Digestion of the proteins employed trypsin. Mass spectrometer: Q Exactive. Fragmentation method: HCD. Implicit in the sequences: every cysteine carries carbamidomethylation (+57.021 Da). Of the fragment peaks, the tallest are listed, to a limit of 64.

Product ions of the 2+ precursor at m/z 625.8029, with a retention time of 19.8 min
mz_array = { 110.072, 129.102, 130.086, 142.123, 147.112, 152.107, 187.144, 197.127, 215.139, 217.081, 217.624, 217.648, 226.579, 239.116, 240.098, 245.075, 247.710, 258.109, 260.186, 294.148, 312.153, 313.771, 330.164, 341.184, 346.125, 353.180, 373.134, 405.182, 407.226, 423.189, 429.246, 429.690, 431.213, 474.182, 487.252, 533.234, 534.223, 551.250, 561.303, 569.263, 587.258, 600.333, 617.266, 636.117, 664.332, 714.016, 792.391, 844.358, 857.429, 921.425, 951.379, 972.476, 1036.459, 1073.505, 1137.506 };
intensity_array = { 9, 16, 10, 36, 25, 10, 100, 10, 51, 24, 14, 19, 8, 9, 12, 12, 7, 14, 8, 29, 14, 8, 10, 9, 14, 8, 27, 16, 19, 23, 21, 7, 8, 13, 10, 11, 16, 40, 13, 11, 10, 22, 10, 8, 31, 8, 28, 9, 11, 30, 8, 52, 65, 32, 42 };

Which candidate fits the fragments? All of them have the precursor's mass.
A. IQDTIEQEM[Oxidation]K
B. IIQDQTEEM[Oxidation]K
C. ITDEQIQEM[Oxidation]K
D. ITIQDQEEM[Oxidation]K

The answer is ITDEQIQEM[Oxidation]K, option C. The b and y ion matches total 6 for A, 5 for B, 13 for C and 7 for D.

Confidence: 99%
Annotated peaks:
  129.10 y1-H2O
  130.09 y1-NH3
  147.11 y1
  187.14 a2
  197.13 b2-H2O
  215.14 b2
  217.08 internal-TD
  240.10 internal-EQ-H2O
  245.08 internal-DE
  258.11 internal-EQ
  294.15 y2
  312.15 b3-H2O
  330.16 b3
  346.13 internal-TDE
  373.13 internal-DEQ
  405.18 y3-H2O
  423.19 y3
  474.18 internal-TDEQ
  487.25 y4-CH4SO
  533.23 y4-H2O
  534.22 y4-NH3
  551.25 y4
  569.26 y9(2+)
  587.26 b5
  600.33 y5-CH4SO
  664.33 y5
  792.39 y6
  857.43 y7-CH4SO
  921.43 y7
  1036.46 y8
  1073.51 y9-CH4SO
  1137.51 y9